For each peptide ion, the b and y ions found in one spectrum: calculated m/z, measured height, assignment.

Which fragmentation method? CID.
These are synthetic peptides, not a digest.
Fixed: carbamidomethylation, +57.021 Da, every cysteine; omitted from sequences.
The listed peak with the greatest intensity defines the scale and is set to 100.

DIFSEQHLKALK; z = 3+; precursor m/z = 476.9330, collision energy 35
  mz=600.840 int=100 y10++
  mz=527.306 int=12 y9++
  mz=229.118 int=7 b2+
  mz=592.261 int=5 b5+
  mz=376.187 int=1 b3+
  mz=331.234 int=1 y3+
  mz=459.329 int=1 y4+
  mz=419.269 int=1 y7++
  mz=230.168 int=1 y4++
  mz=463.219 int=1 b4+
  mz=483.790 int=1 y8++
  mz=355.240 int=1 y6++
  mz=572.413 int=1 y5+
  mz=166.121 int=1 y3++
  mz=641.843 int=1 b11++
  mz=709.472 int=1 y6+
  mz=585.301 int=1 b10++
  mz=147.113 int=1 y1+
  mz=720.320 int=1 b6+
  mz=260.197 int=1 y2+
  mz=429.193 int=1 b7++
  mz=970.463 int=1 b8+
  mz=857.379 int=1 b7+
  mz=966.573 int=1 y8+
  mz=549.783 int=1 b9++

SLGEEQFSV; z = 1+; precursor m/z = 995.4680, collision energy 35
  mz=791.357 int=100 b7+
  mz=878.389 int=55 b8+
  mz=644.289 int=32 b6+
  mz=609.288 int=20 y5+
  mz=795.352 int=18 y7+
  mz=480.245 int=14 y4+
  mz=516.230 int=14 b5+
  mz=387.187 int=10 b4+
  mz=738.330 int=7 y6+
  mz=352.187 int=5 y3+
  mz=908.436 int=1 y8+

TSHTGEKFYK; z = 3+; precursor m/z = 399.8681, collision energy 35
  mz=505.259 int=100 y8++
  mz=548.775 int=31 y9++
  mz=436.729 int=17 y7++
  mz=526.246 int=13 b9++
  mz=189.087 int=13 b2+
  mz=457.245 int=12 y3+
  mz=386.205 int=7 y6++
  mz=371.180 int=7 b7++
  mz=293.173 int=6 y4++
  mz=585.340 int=6 y4+
  mz=613.258 int=6 b6+
  mz=326.146 int=4 b3+
  mz=214.100 int=4 b4++
  mz=229.126 int=4 y3++
  mz=357.695 int=3 y5++
  mz=444.714 int=3 b8++
  mz=310.176 int=3 y2+
  mz=147.113 int=3 y1+
  mz=771.404 int=3 y6+
  mz=484.215 int=2 b5+
  mz=872.451 int=2 y7+
  mz=307.132 int=2 b6++
  mz=427.194 int=2 b4+
  mz=741.353 int=2 b7+
  mz=714.382 int=1 y5+
  mz=888.421 int=1 b8+

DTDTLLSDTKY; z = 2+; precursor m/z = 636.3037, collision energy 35
  mz=1090.526 int=100 b10+
  mz=613.283 int=70 y5+
  mz=659.325 int=66 b6+
  mz=546.241 int=65 b5+
  mz=726.367 int=49 y6+
  mz=545.767 int=39 b10++
  mz=962.431 int=32 b9+
  mz=528.266 int=31 y9++
  mz=526.251 int=24 y4+
  mz=746.357 int=19 b7+
  mz=433.157 int=15 b4+
  mz=839.451 int=15 y7+
  mz=310.176 int=14 y2+
  mz=1055.526 int=14 y9+
  mz=411.224 int=12 y3+
  mz=182.081 int=11 y1+
  mz=861.384 int=8 b8+
  mz=940.499 int=7 y8+
  mz=217.082 int=4 b2+
  mz=332.109 int=3 b3+
  mz=578.790 int=2 y10++
  mz=420.229 int=1 y7++

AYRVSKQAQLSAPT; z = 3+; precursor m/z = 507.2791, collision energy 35
  mz=652.359 int=100 b12++
  mz=217.118 int=16 y2+
  mz=643.365 int=10 y12++
  mz=616.841 int=9 b11++
  mz=573.325 int=6 b10++
  mz=705.404 int=4 b6+
  mz=577.309 int=3 b5+
  mz=417.235 int=3 b7++
  mz=391.209 int=3 b3+
  mz=452.754 int=3 b8++
  mz=516.783 int=3 b9++
  mz=288.155 int=2 y3+
  mz=490.277 int=2 b4+
  mz=488.271 int=2 y5+
  mz=353.206 int=1 b6++
  mz=375.187 int=1 y4+
  mz=904.500 int=1 b8+
  mz=700.886 int=1 b13++
  mz=815.426 int=1 y8+
  mz=472.264 int=1 y9++
  mz=833.463 int=1 b7+
  mz=235.108 int=1 b2+
  mz=687.367 int=1 y7+
  mz=289.158 int=1 b5++
  mz=1145.643 int=1 b10+
  mz=1032.558 int=1 b9+
  mz=515.780 int=1 y10++

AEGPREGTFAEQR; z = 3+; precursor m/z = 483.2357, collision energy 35
  mz=624.310 int=100 y11++
  mz=503.257 int=42 y4+
  mz=432.220 int=29 y3+
  mz=201.087 int=27 b2+
  mz=325.666 int=20 y5++
  mz=303.178 int=19 y2+
  mz=508.743 int=17 b10++
  mz=650.326 int=17 y5+
  mz=399.691 int=11 b8++
  mz=595.799 int=10 y10++
  mz=798.374 int=9 b8+
  mz=175.119 int=9 y1+
  mz=404.701 int=8 y7++
  mz=573.265 int=7 b11++
  mz=376.190 int=7 y6++
  mz=252.132 int=6 y4++
  mz=637.294 int=5 b12++
  mz=688.831 int=4 y12++
  mz=640.305 int=4 b6+
  mz=258.108 int=4 b3+
  mz=469.222 int=3 y8++
  mz=697.326 int=2 b7+
  mz=945.442 int=2 b9+
  mz=320.656 int=2 b6++
  mz=349.167 int=2 b7++
  mz=511.262 int=2 b5+
  mz=547.273 int=2 y9++
  mz=216.614 int=1 y3++
  mz=808.395 int=1 y7+
  mz=751.373 int=1 y6+
  mz=256.135 int=1 b5++
  mz=937.437 int=1 y8+

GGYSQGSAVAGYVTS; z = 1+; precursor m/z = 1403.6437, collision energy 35
  mz=1197.553 int=100 b13+
  mz=1098.485 int=66 b12+
  mz=1298.601 int=60 b14+
  mz=878.400 int=22 b10+
  mz=807.363 int=22 b9+
  mz=935.422 int=11 b11+
  mz=1126.537 int=9 y12+
  mz=911.447 int=8 y10+
  mz=1039.505 int=7 y11+
  mz=696.356 int=6 y7+
  mz=767.393 int=6 y8+
  mz=708.295 int=4 b8+
  mz=1289.601 int=3 y13+
  mz=597.288 int=3 y6+
  mz=854.425 int=3 y9+
  mz=550.226 int=2 b6+
  mz=493.204 int=2 b5+
  mz=637.258 int=1 b7+
  mz=1346.622 int=1 y14+
  mz=526.251 int=1 y5+
  mz=469.229 int=1 y4+

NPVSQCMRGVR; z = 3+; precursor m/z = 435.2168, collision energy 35
  mz=497.239 int=100 y8++
  mz=546.774 int=67 y9++
  mz=389.694 int=50 y6++
  mz=453.723 int=28 y7++
  mz=595.300 int=19 y10++
  mz=398.203 int=17 b4+
  mz=311.171 int=17 b3+
  mz=244.159 int=14 y4++
  mz=212.103 int=12 b2+
  mz=175.119 int=11 y1+
  mz=309.679 int=9 y5++
  mz=331.209 int=7 y3+
  mz=487.221 int=4 b8++
  mz=487.310 int=4 y4+
  mz=515.732 int=4 b9++
  mz=565.266 int=3 b10++
  mz=526.262 int=3 b5+
  mz=686.293 int=2 b6+
  mz=274.187 int=2 y2+
  mz=618.350 int=1 y5+
  mz=166.108 int=1 y3++
  mz=973.434 int=1 b8+
  mz=137.597 int=1 y2++

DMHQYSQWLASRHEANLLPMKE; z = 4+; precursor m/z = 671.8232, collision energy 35
  mz=748.388 int=100 y13++
  mz=689.987 int=89 b17+++
  mz=504.249 int=63 y4+
  mz=804.930 int=58 y14++
  mz=727.681 int=56 b18+++
  mz=652.292 int=45 b16+++
  mz=712.869 int=33 y12++
  mz=897.970 int=32 y15++
  mz=1091.018 int=29 b18++
  mz=614.278 int=28 b15+++
  mz=803.712 int=22 b20+++
  mz=617.333 int=20 y5+
  mz=1034.476 int=18 b17++
  mz=890.346 int=18 b7+
  mz=813.406 int=16 y20+++
  mz=762.288 int=15 b6+
  mz=590.599 int=14 b14+++
  mz=725.034 int=12 y18+++
  mz=977.934 int=11 b16++
  mz=844.460 int=11 y7+
  mz=1076.425 int=10 b8+
  mz=846.411 int=10 b21+++
  mz=820.873 int=10 b13++
  mz=538.716 int=9 b8++
  mz=595.258 int=9 b9++
  mz=885.394 int=8 b14++
  mz=276.155 int=8 y2+
  mz=730.417 int=8 y6+
  mz=675.255 int=7 b5+
  mz=760.032 int=7 b19+++
  mz=591.303 int=7 y10++
  mz=512.192 int=6 b4+
  mz=630.777 int=6 b10++
  mz=915.497 int=6 y8+
  mz=384.134 int=6 b3+
  mz=752.344 int=4 b12++
  mz=920.913 int=3 b15++
  mz=1205.065 int=3 b20++
  mz=499.261 int=3 y13+++
  mz=407.196 int=2 y3+
  mz=252.628 int=2 y4++
  mz=422.733 int=2 y7++
  mz=381.647 int=2 b6++
  mz=961.999 int=2 y16++
  mz=1005.515 int=2 y17++
  mz=445.677 int=1 b7++
  mz=547.584 int=1 b13+++
  mz=309.170 int=1 y5++
  mz=458.252 int=1 y8++
  mz=446.571 int=1 y11+++
  mz=1044.539 int=1 y9+
  mz=247.075 int=1 b2+
  mz=1189.510 int=1 b9+
  mz=475.582 int=1 y12+++
  mz=338.131 int=1 b5++
  mz=1139.545 int=1 b19++
  mz=1181.598 int=1 y10+
  mz=394.538 int=1 y10+++
  mz=1260.547 int=1 b10+
  mz=365.712 int=1 y6++
  mz=256.600 int=1 b4++
  mz=674.293 int=1 b11++
  mz=1347.579 int=1 b11+
  mz=1503.680 int=1 b12+
  mz=1337.699 int=1 y11+
  mz=669.353 int=1 y11++
  mz=1424.731 int=1 y12+
  mz=1495.769 int=1 y13+
  mz=1640.739 int=1 b13+
  mz=192.570 int=1 b3++
  mz=1219.605 int=1 y20++

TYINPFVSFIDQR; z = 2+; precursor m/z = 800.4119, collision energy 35
  mz=1108.579 int=100 y9+
  mz=765.389 int=78 y6+
  mz=1222.621 int=40 y10+
  mz=835.435 int=22 b7+
  mz=492.245 int=17 b4+
  mz=668.356 int=17 y11++
  mz=678.357 int=16 y5+
  mz=611.814 int=15 y10++
  mz=554.793 int=14 y9++
  mz=864.457 int=13 y7+
  mz=265.118 int=13 b2+
  mz=303.178 int=12 y2+
  mz=418.204 int=9 y3+
  mz=1335.706 int=9 y11+
  mz=1297.646 int=9 b11+
  mz=531.289 int=8 y4+
  mz=1182.619 int=7 b10+
  mz=1011.526 int=7 y8+
  mz=378.202 int=7 b3+
  mz=922.467 int=5 b8+
  mz=1069.535 int=3 b9+
  mz=736.366 int=3 b6+
  mz=1425.705 int=2 b12+
  mz=589.298 int=1 b5+
  mz=749.888 int=1 y12++
  mz=506.267 int=1 y8++
  mz=383.198 int=1 y6++